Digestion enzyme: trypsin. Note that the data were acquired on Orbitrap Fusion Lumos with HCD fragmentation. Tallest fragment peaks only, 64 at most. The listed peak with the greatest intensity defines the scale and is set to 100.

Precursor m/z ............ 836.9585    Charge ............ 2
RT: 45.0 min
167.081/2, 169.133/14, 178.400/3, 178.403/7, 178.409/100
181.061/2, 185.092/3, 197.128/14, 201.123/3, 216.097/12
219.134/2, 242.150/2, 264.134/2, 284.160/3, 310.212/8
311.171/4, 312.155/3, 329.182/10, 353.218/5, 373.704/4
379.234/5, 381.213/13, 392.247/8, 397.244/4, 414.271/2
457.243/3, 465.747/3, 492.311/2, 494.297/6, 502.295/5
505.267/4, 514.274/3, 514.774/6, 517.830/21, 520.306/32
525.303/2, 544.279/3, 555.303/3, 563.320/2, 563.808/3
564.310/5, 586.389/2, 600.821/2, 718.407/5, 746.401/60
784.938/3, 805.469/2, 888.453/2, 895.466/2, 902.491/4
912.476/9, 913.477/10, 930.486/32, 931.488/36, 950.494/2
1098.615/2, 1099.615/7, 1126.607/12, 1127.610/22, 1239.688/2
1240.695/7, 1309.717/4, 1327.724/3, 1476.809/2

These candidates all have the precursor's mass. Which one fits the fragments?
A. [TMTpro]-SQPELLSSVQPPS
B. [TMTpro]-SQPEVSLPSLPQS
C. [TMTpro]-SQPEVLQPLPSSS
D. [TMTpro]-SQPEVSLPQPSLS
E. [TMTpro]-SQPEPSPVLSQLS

Option E.

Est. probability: 0.99
Explained peaks: 201.123 [y2-H2O], 219.134 [y2], 284.160 [internal SPV], 310.212 [internal PVL], 329.182 [y3-H2O], 381.213 [internal PSPV], 392.247 [b1], 397.244 [internal SPVL], 492.311 [a2], 494.297 [internal PSPVL], 502.295 [b2-H2O], 520.306 [b2], 525.303 [internal PVLSQ], 718.407 [a4], 746.401 [b4], 902.491 [a6], 912.476 [b6-H2O], 913.477 [b6-H2O iso1], 930.486 [b6], 931.488 [b6 iso1], 1098.615 [a8], 1126.607 [b8], 1239.688 [b9]